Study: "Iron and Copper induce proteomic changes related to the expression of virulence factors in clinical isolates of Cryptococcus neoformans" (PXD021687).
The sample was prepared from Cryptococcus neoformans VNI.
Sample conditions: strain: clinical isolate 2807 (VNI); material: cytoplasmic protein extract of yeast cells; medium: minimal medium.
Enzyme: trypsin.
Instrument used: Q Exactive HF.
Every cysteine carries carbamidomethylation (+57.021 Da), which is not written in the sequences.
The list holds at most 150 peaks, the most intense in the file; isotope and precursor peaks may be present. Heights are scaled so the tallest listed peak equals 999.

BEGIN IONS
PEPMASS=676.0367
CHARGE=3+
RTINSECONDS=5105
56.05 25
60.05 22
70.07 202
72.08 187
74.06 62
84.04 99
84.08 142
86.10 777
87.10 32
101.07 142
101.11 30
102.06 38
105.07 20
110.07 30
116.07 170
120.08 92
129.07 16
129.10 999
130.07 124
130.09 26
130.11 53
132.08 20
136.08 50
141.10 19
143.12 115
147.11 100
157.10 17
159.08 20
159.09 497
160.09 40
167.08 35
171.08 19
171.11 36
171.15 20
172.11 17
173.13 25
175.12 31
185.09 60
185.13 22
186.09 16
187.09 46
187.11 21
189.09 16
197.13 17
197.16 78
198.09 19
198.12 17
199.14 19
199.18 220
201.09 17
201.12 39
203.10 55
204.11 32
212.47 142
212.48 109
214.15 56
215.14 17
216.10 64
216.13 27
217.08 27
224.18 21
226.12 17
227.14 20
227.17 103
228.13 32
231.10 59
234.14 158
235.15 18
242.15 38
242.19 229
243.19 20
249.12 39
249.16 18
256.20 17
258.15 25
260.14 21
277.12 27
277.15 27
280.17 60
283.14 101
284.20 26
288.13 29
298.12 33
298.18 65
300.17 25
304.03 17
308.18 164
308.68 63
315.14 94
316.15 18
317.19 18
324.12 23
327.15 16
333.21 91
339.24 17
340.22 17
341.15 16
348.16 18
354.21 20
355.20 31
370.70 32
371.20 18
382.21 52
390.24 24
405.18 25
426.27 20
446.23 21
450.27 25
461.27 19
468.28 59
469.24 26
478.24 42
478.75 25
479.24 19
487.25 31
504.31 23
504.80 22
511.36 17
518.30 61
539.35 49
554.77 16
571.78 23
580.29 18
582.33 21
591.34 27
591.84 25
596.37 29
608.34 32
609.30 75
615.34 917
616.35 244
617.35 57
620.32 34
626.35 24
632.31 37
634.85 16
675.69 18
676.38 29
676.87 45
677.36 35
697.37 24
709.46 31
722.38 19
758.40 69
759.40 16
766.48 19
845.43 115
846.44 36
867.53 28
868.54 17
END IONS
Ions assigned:
* 147.11 = y1+ +K
* 74.06 = y1++
* 234.14 = y2+ +S
* 333.21 = y3+ +V
* 461.27 = y4+ +Q
* 615.34 = y6+ +PG
* 308.18 = y6++
* 758.40 = y7+ +E(me)
* 845.43 = y8+ +S
* 487.25 = y9++ +Q
* 580.29 = y10++ +W
* 242.19 = b2+ +KI
* 339.24 = b3+ +P
* 426.27 = b4+ +S
* 539.35 = b5+ +I
* 596.37 = b6+ +G
* 709.46 = b7+ +L
* 766.48 = b8+ +G
* 867.53 = b9+ +T
* 591.34 = b11++ +WQ
* 634.85 = b12++ +S
* 129.10 = y1-H2O+
* 130.09 = y1-NH3+
* 216.13 = y2-H2O+
* 370.70 = y7-H2O++
* 478.24 = y9-H2O++
* 571.78 = y10-NH3++
* 224.18 = b2-H2O+
* 582.33 = b11-H2O++
* 697.37 = b13-H2O++
* 101.11 = a1+
* 511.36 = a5+
* 143.12 = internal IG-CO
* 157.10 = internal PS-CO
* 159.08 = internal GT
* 167.08 = internal PS-H2O
* 171.11 = internal IG
* 173.13 = internal SI-CO
* 185.09 = internal PS
* 186.09 = internal GQ
* 187.11 = internal VS
* 198.09 = internal QS-H2O
* 201.12 = internal SI
* 203.10 = internal SE(me)-CO
* 216.10 = internal QS
* 228.13 = internal QV
* 231.10 = internal SE(me)
* 258.15 = internal SIG
* 260.14 = internal TW-CO
* 280.17 = internal IPS-H2O
* 283.14 = internal PGQ
* 284.20 = internal IGL
* 288.13 = internal TW
* 298.18 = internal IPS
* 315.14 = internal WQ
* 355.20 = internal PSIG
* 382.21 = internal PGQV
* 468.28 = internal PSIGL
* 469.24 = internal PGQVS
* 60.05 = Imm-S
* 70.07 = Imm-P
* 72.08 = Imm-V
* 84.04 = Imm-Q-NH3
* 84.08 = Imm-K-NH3
* 86.10 = Imm-L/I
* 101.07 = Imm-Q
* 159.09 = Imm-W
* 87.10 = Imm-L/I 13C
* 130.11 = y1-H2O+ 13C
* 160.09 = Imm-W 13C
* 235.15 = y2+ 13C
* 243.19 = b2+ 13C
* 308.68 = y6++ 13C
* 316.15 = internal WQ 13C
* 371.20 = y7-H2O++ 13C
* 478.75 = y9-H2O++ 13C
* 479.24 = y9-H2O++ 13C2
* 591.84 = b11++ 13C
* 616.35 = y6+ 13C
* 617.35 = y6+ 13C2
* 759.40 = y7+ 13C
* 846.44 = y8+ 13C
* 868.54 = b9+ 13C
Proposed peptide: KIPSIGLGTWQSE(me)PGQVSK - 0.90
Molecular formula: C91H148N24O28
Theoretical neutral mass: 2025.0895 Da
Precursor error: -0.6 ppm
Share of listed intensity explained: 74%
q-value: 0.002
Organism: Cryptococcus neoformans
Order not shown by the fragments: K1-I2, P14-G15